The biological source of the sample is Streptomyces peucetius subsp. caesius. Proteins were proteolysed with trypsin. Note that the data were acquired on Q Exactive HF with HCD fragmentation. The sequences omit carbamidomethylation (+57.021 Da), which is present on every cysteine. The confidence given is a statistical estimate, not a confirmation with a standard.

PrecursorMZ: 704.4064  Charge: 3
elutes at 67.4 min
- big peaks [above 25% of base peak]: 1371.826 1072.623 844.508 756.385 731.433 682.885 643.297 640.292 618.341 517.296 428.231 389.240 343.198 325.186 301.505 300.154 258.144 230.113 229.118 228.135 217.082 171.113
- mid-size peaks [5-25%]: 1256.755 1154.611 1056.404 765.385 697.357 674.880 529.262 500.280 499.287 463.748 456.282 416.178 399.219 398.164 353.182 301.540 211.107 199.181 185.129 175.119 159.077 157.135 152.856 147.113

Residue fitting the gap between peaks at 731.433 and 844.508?
The distance between the peaks is 113.075, which fits the residue mass of leucine or isoleucine (L/I), 113.084.

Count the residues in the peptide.
It has 19 residues.

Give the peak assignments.
y1: 147.113
y3: 389.240
y4: 517.296
y5: 618.341
y6: 731.433
y7: 844.508
y9: 1072.623
y11: 1256.755
b2: 228.135
b6: 643.297
b7: 756.385
b11: 1154.611
y2-18: 258.144
y4-18: 499.287
y4-17: 500.280
b2-17: 211.107
int. AL-28: 157.135
int. SA: 159.077
int. VA: 171.113
int. AL: 185.129
int. LD: 229.118
int. TQ: 230.113
int. ALD: 300.154
int. LTQ-18: 325.186
int. LTQ: 343.198
int. QSAE: 416.178
int. LLTQ: 456.282

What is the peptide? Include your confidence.
VQSAEQIVALDLLLTQIEK (confidence 0.99)

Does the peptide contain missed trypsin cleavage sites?
None present.